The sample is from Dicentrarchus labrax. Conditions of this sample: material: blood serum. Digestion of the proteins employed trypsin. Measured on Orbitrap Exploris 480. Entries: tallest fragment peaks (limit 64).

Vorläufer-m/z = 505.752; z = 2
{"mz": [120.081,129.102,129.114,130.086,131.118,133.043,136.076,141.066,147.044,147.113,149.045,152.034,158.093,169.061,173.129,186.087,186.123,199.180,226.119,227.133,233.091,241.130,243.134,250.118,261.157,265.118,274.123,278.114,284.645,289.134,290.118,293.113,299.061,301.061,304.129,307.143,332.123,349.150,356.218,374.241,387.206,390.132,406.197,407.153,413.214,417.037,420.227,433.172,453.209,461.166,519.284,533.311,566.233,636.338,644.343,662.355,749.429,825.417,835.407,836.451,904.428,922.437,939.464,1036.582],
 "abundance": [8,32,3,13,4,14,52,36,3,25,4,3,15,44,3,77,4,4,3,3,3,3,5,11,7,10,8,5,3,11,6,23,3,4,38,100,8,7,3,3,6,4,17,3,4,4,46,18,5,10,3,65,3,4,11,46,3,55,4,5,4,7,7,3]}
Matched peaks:
- 147.113: y1
- 307.143: y2
- 420.227: y3
- 533.311: y4
- 662.355: y5
- 825.417: y6
- 413.214: y6^2
- 939.464: y7
- 186.087: b2
- 349.150: b3
- 129.102: y1-H2O
- 130.086: y1-NH3
- 289.134: y2-H2O
- 290.118: y2-NH3
- 644.343: y5-H2O
- 922.437: y7-NH3
- 169.061: b2-NH3
- 332.123: b3-NH3
- 461.166: b4-NH3
- 158.093: a2
- 243.134: int(EL)
- 250.118: int(NY-CO)
- 265.118: int(YE-CO)
- 274.123: int(LC[Carbamidomethyl])
- 278.114: int(NY)
- 293.113: int(YE)
- 356.218: int(ELL)
- 387.206: int(LLC[Carbamidomethyl])
- 406.197: int(YEL)
- 407.153: int(NYE)
- 519.284: int(YELL)
- 133.043: imm C(cam)
- 136.076: imm Y
Candidate sequences: {"ANYELLC[Carbamidomethyl]K": "99%"}
Modified residues: carbamidomethylation on C7 | Elemental formula: C44H71N11O14S | Theoretical neutral mass: 1009.4903 Da | Residues whose order the peaks leave open: none